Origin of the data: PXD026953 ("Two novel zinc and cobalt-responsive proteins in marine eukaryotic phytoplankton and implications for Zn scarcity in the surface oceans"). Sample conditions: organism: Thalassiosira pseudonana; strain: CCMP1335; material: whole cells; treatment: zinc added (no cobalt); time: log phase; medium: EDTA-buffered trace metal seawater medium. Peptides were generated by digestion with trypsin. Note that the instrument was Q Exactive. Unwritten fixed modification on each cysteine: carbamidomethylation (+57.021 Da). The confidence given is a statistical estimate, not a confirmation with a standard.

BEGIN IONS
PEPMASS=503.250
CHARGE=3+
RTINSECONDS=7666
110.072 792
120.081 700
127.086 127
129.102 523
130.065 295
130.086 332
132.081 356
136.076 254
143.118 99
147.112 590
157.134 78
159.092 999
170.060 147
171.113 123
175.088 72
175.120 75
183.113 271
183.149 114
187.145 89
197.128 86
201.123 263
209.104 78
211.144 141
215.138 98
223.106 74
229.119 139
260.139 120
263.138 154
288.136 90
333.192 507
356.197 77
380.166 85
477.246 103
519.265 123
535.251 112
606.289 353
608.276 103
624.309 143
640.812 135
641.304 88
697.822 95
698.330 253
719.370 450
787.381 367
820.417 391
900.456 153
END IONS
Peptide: LDNGAHIYFCGLK [0.99]
Elemental formula: C68H102N18O19S; Calculated monoisotopic mass: 1506.7289 Da; Bond coverage: 8 of 12
What each peak is: 147.112 [y1+], 477.246 [y4+], 624.309 [y5+], 787.381 [y6+], 900.456 [y7+], 519.265 [y8++], 697.822 [y12++], 229.119 [b2+], 608.276 [b6+], 129.102 [y1-H2O+], 130.086 [y1-NH3+], 201.123 [a2+], 380.166 [internal-NGAH], 110.072 [immonium H], 120.081 [immonium F], 136.076 [immonium Y]